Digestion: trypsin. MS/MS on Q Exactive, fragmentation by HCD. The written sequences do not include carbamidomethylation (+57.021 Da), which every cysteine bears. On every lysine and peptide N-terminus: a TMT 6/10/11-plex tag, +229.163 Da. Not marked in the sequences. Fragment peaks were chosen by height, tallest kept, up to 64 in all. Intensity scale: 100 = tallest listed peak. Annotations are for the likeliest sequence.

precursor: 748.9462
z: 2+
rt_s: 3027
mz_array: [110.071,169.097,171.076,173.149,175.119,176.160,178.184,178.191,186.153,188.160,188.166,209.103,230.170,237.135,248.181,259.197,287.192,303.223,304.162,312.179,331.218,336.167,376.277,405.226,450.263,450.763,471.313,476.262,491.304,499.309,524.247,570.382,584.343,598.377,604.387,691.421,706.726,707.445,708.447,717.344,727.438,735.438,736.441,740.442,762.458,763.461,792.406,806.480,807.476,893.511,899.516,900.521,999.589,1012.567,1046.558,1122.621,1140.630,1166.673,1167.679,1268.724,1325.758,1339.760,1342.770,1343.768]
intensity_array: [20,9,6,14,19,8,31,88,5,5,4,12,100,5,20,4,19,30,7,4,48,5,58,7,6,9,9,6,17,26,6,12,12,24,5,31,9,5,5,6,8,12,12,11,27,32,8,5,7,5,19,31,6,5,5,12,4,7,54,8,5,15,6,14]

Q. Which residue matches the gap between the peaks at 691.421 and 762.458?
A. The step is 71.037; alanine (A) has residue mass 71.037 and matches it.

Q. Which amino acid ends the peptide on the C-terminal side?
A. K, that is, lysine.

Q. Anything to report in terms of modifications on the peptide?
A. No, none.

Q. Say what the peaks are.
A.
m/z 376.28: y1 +K
m/z 491.30: y2 +D
m/z 604.39: y3 +L
m/z 691.42: y4 +S
m/z 762.46: y5 +A
m/z 899.52: y6 +H
m/z 450.26: y6^2
m/z 1166.67: y9 +PAV
m/z 331.22: b1 +T
m/z 499.31: b3 +PA
m/z 598.38: b4 +V
m/z 735.44: b5 +H
m/z 806.48: b6 +A
m/z 893.51: b7 +S
m/z 303.22: a1
m/z 471.31: a3
m/z 570.38: a4
m/z 707.45: a5
m/z 405.23: internal PAVH
m/z 476.26: internal PAVHA
m/z 110.07: immonium H
m/z 230.17: whole tag

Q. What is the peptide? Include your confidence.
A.
  TPAVHASLDK [99%]